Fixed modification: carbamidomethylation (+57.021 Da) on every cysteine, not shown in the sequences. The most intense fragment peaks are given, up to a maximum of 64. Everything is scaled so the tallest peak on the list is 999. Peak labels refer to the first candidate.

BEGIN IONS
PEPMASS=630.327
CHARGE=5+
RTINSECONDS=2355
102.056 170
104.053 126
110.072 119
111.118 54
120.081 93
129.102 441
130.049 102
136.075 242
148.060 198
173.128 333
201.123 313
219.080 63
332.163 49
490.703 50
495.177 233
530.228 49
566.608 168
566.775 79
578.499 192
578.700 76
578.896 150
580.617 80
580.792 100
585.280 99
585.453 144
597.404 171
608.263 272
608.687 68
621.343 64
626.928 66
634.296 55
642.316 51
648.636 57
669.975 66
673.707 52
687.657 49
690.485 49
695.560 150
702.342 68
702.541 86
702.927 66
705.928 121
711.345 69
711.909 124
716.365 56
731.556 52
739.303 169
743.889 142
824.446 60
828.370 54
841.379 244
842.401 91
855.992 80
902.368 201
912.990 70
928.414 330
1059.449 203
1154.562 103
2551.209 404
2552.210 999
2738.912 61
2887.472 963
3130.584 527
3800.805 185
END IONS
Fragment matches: 148.060 (y1); 490.703 (y8^2+); 2551.209 (y22); 578.896 (y25^5+); 597.404 (b5); 855.992 (b15^2+); 608.687 (b16^3+); 2887.472 (b25); 130.049 (y1-18); 626.928 (prec-17^5+); 102.056 (immonium E); 110.072 (immonium H); 2552.210 (y22 isotope)
Assignment: RTLLIKTVETRDGQVINETSQHHDDLE
Confidence: low

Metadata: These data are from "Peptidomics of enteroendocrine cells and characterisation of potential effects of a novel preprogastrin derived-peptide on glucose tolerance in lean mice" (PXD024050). Sampled organism(s): Mus musculus. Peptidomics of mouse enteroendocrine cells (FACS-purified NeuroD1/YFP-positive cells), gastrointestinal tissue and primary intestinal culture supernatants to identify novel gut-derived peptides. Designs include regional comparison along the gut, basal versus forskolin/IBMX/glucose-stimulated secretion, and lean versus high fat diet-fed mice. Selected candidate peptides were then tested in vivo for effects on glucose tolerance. enzyme=trypsin. MS/MS acquired on Q Exactive.